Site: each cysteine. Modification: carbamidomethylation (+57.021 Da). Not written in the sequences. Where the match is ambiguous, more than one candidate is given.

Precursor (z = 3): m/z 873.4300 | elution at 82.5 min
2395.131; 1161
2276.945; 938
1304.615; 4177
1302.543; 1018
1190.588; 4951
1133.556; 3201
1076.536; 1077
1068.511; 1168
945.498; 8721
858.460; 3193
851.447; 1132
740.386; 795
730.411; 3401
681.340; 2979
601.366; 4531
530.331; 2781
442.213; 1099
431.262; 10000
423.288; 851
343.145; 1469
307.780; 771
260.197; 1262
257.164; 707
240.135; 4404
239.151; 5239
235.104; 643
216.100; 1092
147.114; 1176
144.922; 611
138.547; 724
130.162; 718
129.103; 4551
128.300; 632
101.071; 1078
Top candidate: QKPMNVGLSETQNGGMSQEAVGNIK with an M+1 precursor
Reliability: 0.80
Alternatives: other (prob. 0.20)
Measured neutral mass: 2617.268 Da (M+1 peak)
Labelled peaks:
2395.131; 1161 = n/a
2276.945; 938 = n/a
1304.615; 4177 = y13
1302.543; 1018 = n/a
1190.588; 4951 = y12
1133.556; 3201 = y11
1076.536; 1077 = y10
1068.511; 1168 = n/a
945.498; 8721 = y9
858.460; 3193 = y8
851.447; 1132 = b8-NH3
740.386; 795 = n/a
730.411; 3401 = y7
681.340; 2979 = b6-NH3
601.366; 4531 = y6
530.331; 2781 = y5
442.213; 1099 = PMNV internal
431.262; 10000 = y4
423.288; 851 = n/a
343.145; 1469 = PMN internal
307.780; 771 = n/a
260.197; 1262 = y2
257.164; 707 = b2
240.135; 4404 = b2-NH3
239.151; 5239 = b2-H2O
235.104; 643 = n/a
216.100; 1092 = SQ internal
147.114; 1176 = y1
144.922; 611 = n/a
138.547; 724 = n/a
130.162; 718 = n/a
129.103; 4551 = y1-H2O
128.300; 632 = n/a
101.071; 1078 = a1

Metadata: Organism(s): Homo sapiens. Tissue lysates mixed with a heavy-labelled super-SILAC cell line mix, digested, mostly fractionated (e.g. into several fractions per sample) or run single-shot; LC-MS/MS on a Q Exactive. Sample conditions: material: cell line. The proteins underwent trypsin digestion. Fragmentation used: HCD.